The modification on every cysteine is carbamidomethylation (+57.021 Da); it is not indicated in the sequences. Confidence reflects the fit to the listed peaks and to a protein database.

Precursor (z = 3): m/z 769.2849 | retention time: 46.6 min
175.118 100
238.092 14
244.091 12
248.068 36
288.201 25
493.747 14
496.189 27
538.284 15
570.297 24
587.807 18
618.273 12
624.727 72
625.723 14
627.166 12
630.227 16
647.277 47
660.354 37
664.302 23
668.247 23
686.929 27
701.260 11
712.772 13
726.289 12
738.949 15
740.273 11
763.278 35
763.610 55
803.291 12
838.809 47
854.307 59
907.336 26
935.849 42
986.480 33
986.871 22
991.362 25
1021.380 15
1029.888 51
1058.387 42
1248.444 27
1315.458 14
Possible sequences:
  SCSTGHANNEPCHGEGSCGCK | highly likely, 90%
PTMs: only the fixed ones
Bonds covered: 10 of 20
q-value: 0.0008
Order not fixed by the main ion series: S3-T4, N8-E10, P11-C12, G14-E15, G16-K21
Labelled peaks: 624.727 y11++ | 854.307 y8 | 763.610 prec-NH3+++ | 1029.888 y19++ | 838.809 y15++ | 1058.387 b10 | 935.849 y17++ | 248.068 b2 | 763.278 prec-H2O+++ | 496.189 y9++ | 686.929 y19+++ | 1248.444 y11 | 907.336 y16++ | 991.362 y9 | 668.247 y6 | 630.227 b6 | 1021.380 y19-NH3++ | 244.091 internal NE | 803.291 y14++ | 701.260 b7 | 740.273 y20+++

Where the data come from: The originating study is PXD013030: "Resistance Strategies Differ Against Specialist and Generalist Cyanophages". The sample: organism: Synechococcus; treatment: cyanophage infection. enzyme=trypsin. Which instrument and fragmentation? Q Exactive and HCD.